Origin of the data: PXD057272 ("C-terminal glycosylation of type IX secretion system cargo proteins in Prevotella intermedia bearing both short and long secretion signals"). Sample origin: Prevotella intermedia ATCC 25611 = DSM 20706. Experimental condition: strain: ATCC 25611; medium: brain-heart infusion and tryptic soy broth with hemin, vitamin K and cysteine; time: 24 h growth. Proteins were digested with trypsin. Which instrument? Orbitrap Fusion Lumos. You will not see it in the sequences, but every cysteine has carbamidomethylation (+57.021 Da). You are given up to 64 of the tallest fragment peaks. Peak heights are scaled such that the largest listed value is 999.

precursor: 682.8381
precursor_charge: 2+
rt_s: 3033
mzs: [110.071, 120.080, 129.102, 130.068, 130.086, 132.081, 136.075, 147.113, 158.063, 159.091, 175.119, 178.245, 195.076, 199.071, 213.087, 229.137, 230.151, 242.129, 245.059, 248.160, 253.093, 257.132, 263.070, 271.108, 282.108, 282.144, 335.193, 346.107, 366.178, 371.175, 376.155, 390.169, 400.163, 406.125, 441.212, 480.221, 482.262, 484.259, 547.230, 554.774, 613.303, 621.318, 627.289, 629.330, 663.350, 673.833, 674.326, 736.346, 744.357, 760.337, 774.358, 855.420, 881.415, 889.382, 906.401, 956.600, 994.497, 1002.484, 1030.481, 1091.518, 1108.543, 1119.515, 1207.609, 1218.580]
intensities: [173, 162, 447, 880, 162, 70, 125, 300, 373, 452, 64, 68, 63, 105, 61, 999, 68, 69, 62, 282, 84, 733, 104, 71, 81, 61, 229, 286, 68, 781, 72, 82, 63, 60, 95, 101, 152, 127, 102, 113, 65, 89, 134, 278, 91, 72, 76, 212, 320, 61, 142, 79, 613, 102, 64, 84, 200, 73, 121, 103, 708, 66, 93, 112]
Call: [+26.0157]-MVNLHDFFSTK
Posterior probability: 90%
Mass error: +1.6 ppm
Share of listed intensity explained: 76%
Backbone bonds with an ion: 10 of 10
Neutral mass: 1363.662 Da
Residues whose order the peaks leave open: none
What each peak is:
a2 229.137
a1 130.068
b3 371.175
b2 257.132
y9 1108.543
y7 881.415
y1-H2O 129.102
b1 158.063
y6 744.357
y1 147.113
y2 248.160
y5 629.330
y3 335.193
b6 736.346
y8 994.497
Imm-H 110.071
y1-NH3 130.086
Imm-F 120.080
y4 482.262
b4 484.259
b8 1030.481
y9^2+ 554.774
y9-NH3 1091.518
internal HDFF 547.230
internal NLHD 480.221
y7^2+ 441.212
y10 1207.609
b5 621.318
internal HD 253.093
parent-NH3^2+ 674.326
a8 1002.484
parent-H2O^2+ 673.833
y2-H2O 230.151
internal LHD 366.178
internal HDF 400.163